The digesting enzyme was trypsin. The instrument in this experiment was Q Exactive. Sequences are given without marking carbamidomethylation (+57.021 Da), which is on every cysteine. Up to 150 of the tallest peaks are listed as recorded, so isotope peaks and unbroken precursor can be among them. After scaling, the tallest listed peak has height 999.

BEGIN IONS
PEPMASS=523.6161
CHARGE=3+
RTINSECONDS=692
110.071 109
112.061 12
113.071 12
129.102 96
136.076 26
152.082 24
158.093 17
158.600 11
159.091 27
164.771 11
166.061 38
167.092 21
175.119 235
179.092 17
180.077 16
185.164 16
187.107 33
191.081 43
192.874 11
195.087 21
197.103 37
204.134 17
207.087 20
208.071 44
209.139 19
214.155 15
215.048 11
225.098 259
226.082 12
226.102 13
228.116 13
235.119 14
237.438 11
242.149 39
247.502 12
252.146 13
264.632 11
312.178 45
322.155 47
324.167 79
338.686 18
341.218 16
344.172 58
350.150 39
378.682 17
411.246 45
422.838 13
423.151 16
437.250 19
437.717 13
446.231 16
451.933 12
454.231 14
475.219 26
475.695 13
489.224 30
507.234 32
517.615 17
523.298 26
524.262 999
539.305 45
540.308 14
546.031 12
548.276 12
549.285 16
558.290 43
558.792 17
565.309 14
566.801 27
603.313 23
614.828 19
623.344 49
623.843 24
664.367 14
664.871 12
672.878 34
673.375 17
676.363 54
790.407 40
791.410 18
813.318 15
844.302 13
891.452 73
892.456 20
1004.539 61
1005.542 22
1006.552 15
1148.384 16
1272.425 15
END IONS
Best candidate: SHVLQLTNHQVHR (high)
Modifications: none | Backbone bonds with an ion: 11 of 12 | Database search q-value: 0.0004 | Neutral mass: 1567.826 Da | Residues whose order the peaks leave open: S1-H2
Ions assigned:
Imm-H 110.071
y1-NH3 158.093
y1 175.119
a2 197.103
b2-H2O 207.087
LQ-CO internal 214.155
b2 225.098
b2+i 226.102
LQ internal 242.149
y2 312.178
b3 324.167
y5^2 338.686
VLQ internal 341.218
y3 411.246
b4 437.250
y7-NH3^2 437.717
y7^2 446.231
parent-H2O^3 517.615
y4 539.305
y4+i 540.308
y9-NH3^2 558.290
y9-NH3^2+i 558.792
b5 565.309
y9^2 566.801
y10-NH3^2 614.828
y10^2 623.344
y10^2+i 623.843
y11-NH3^2 664.367
y11-NH3^2+i 664.871
y11^2 672.878
y11^2+i 673.375
y5 676.363
y6 790.407
y6+i 791.410
y7 891.452
y7+i 892.456
y8 1004.539
y8+i 1005.542
y8+2i 1006.552